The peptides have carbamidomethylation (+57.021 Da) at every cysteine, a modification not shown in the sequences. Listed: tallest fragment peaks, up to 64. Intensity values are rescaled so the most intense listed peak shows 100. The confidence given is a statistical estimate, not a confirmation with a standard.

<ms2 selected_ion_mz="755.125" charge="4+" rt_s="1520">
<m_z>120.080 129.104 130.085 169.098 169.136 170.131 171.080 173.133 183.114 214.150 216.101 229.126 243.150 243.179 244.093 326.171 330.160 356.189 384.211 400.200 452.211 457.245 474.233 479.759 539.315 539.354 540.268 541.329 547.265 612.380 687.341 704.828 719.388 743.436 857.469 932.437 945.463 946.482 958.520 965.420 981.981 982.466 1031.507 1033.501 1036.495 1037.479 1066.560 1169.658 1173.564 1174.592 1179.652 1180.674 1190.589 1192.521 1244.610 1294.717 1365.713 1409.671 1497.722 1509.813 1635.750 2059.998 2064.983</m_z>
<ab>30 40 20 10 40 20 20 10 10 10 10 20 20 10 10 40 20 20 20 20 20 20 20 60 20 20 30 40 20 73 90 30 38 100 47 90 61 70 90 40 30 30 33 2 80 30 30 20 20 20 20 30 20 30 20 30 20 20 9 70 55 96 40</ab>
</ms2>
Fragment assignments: [(743.436, "b7"), (2059.998, "y19"), (687.341, "y19 3+"), (932.437, "y17 2+"), (958.520, "b9"), (1036.495, "y10"), (612.380, "b6"), (479.759, "b9 2+"), (1635.750, "y15"), (857.469, "b8"), (326.171, "internal-PVE"), (540.268, "internal-PVEVD"), (981.981, "y18 2+"), (474.233, "y9-H2O 2+"), (1173.564, "y11"), (1244.610, "y12"), (1365.713, "b13-NH3")]
Possible identities:
- RLGTIAMNTPVEVDIYAHANSTNVMGSR - 0.90
PTMs: none | Backbone bonds with an ion: 10 of 27 | Residues whose order the peaks leave open: R1-A6, E12-V13, D14-Y16, A19-R28

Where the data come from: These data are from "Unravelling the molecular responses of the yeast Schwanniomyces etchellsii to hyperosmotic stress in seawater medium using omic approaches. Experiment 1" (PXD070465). The sample: organism: Schwanniomyces etchellsii; strain: CECT 11406; material: yeast cells. Protein cleavage by trypsin. Measurements were performed with TripleTOF 6600+ as the instrument.